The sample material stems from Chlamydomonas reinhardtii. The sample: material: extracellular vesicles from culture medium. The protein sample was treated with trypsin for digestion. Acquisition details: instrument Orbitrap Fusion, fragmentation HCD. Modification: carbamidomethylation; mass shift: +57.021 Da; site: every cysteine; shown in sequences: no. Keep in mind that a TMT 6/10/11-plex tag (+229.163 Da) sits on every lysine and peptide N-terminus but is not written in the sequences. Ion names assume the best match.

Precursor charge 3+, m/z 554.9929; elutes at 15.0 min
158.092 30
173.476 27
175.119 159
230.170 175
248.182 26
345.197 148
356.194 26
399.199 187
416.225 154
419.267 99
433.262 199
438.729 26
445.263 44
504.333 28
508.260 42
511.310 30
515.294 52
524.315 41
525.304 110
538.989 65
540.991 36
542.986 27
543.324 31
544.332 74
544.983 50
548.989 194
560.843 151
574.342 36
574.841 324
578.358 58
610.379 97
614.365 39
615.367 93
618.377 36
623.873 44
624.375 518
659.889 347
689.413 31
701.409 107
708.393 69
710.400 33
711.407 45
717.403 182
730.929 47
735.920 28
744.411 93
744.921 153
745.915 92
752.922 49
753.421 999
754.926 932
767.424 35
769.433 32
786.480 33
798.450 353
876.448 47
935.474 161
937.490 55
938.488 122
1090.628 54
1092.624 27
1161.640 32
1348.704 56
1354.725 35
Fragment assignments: y(1) = 175.119; y(4) = 416.225; y(5) = 515.294; y(6) = 614.365; y(8) = 798.450; y(9)(2+) = 578.358; y(10)(2+) = 659.889; b(1) = 345.197; b(2) = 508.260; b(3)(2+) = 433.262; b(5)(2+) = 525.304; b(6)(2+) = 574.841; b(7)(2+) = 624.375; b(9)(2+) = 701.409; b(10)(2+) = 744.921; y(1)-17 = 158.092; y(4)-17 = 399.199; b(7)-18(2+) = 615.367; b(10)-18(2+) = 735.920; parent-18(3+) = 548.989; whole tag = 230.170
Sequence: DYKPSVVPGSR [high]
Modified residues: only the fixed ones
Molecular formula: C69[13C]8H125N17[15N]2O21
Calculated monoisotopic mass: 1661.9507 Da
Source protein: Uncharacterized protein (CHLRE_13g576400v5, A8HT91)
Position in protein: 55-65
Protein's organism: Chlamydomonas reinhardtii